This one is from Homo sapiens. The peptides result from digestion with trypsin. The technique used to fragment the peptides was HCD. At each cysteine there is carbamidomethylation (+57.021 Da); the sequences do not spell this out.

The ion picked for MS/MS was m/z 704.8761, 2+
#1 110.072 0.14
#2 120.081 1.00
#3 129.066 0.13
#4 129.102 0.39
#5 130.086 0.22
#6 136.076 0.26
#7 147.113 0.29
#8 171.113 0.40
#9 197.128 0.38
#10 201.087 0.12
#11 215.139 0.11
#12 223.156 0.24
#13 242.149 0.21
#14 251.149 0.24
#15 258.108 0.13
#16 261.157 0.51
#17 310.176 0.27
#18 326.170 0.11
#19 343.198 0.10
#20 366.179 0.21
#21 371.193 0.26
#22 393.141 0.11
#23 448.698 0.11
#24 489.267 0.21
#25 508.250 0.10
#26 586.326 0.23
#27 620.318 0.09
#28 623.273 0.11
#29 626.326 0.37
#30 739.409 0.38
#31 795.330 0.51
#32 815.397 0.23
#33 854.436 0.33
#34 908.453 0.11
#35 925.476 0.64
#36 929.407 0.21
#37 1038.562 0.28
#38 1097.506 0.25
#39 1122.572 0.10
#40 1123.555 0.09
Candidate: LGAQ(+0.98)LADLHLDNK 0.99
Molecular formula: C61H101N17O21; Precursor mass error: +1.3 ppm; Matched intensity: 58%; Cleavages seen: 10 of 12; Protein: Ketosamine-3-kinase (FN3KRP, Q9HA64); Position in protein: 103-115; Organism: Homo sapiens; Stretches of unproven order: L1-G2, L10-D11
Ions assigned:
#1 110.072 0.14 [imm. H]
#2 120.081 1.00 [unassigned]
#3 129.066 0.13 [internal GA]
#4 129.102 0.39 [y(1)-H2O]
#5 130.086 0.22 [y(1)-NH3]
#6 136.076 0.26 [unassigned]
#7 147.113 0.29 [y(1)]
#8 171.113 0.40 [b(2)]
#9 197.128 0.38 [unassigned]
#10 201.087 0.12 [internal AQ(+0.98)]
#11 215.139 0.11 [unassigned]
#12 223.156 0.24 [internal LH-CO]
#13 242.149 0.21 [b(3)]
#14 251.149 0.24 [internal LH]
#15 258.108 0.13 [internal GAQ(+0.98)]
#16 261.157 0.51 [y(2)]
#17 310.176 0.27 [unassigned]
#18 326.170 0.11 [unassigned]
#19 343.198 0.10 [a(4)]
#20 366.179 0.21 [internal DLH]
#21 371.193 0.26 [b(4)]
#22 393.141 0.11 [unassigned]
#23 448.698 0.11 [unassigned]
#24 489.267 0.21 [y(4)]
#25 508.250 0.10 [unassigned]
#26 586.326 0.23 [unassigned]
#27 620.318 0.09 [unassigned]
#28 623.273 0.11 [unassigned]
#29 626.326 0.37 [y(5)]
#30 739.409 0.38 [y(6)]
#31 795.330 0.51 [unassigned]
#32 815.397 0.23 [unassigned]
#33 854.436 0.33 [y(7)]
#34 908.453 0.11 [y(8)-NH3]
#35 925.476 0.64 [y(8)]
#36 929.407 0.21 [unassigned]
#37 1038.562 0.28 [y(9)]
#38 1097.506 0.25 [unassigned]
#39 1122.572 0.10 [unassigned]
#40 1123.555 0.09 [unassigned]